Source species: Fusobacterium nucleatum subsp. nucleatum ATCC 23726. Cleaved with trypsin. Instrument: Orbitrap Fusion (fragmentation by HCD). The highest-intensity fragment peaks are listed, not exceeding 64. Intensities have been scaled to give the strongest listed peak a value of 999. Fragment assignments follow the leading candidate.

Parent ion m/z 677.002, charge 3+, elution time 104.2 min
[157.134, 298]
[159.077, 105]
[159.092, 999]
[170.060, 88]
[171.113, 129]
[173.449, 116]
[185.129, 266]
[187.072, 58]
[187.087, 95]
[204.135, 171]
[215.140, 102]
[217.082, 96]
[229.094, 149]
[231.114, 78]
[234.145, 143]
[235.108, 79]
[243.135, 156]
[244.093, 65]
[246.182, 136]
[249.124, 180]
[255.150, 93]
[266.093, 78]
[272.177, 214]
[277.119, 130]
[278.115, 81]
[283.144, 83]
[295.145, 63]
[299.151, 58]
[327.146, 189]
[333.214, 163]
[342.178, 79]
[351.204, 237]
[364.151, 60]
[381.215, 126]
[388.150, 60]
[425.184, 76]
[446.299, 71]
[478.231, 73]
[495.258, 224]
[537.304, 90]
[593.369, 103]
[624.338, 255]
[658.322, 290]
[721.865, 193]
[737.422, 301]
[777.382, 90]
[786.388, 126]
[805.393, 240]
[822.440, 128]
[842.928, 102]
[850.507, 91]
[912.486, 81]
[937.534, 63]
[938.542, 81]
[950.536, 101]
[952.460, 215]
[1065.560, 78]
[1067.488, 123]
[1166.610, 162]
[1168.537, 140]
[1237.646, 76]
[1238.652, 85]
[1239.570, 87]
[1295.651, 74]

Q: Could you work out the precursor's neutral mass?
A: It comes to 2027.984 Da, via (m/z − 1.00728) × 3.

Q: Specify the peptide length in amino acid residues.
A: It contains 17 residues.

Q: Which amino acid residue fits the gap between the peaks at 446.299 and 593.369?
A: The gap comes to 147.070. The residue that fits is phenylalanine (F), residue mass 147.068.

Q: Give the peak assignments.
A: 246.18 = y2; 333.21 = y3; 446.30 = y4; 593.37 = y5; 822.44 = y7; 950.54 = y8; 1065.56 = y9; 1166.61 = y10; 1295.65 = y11; 721.87 = y12++; 786.39 = y13++; 842.93 = y14++; 159.08 = b2; 215.14 = y4-NH3++; 777.38 = y13-H2O++; 327.15 = b3-H2O; 159.09 = W immonium

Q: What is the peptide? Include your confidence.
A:
1. GTWLEFETDKNDFLSVK (99%)
Probably co-isolated: LATDFFYNFSK (2+, m/z 676.83): 185.13 = b2; 234.15 = y2; 381.22 = y3; 495.26 = y4; 658.32 = y5; 805.39 = y6; 952.46 = y7; 1067.49 = y8; 1168.54 = y9; 1239.57 = y10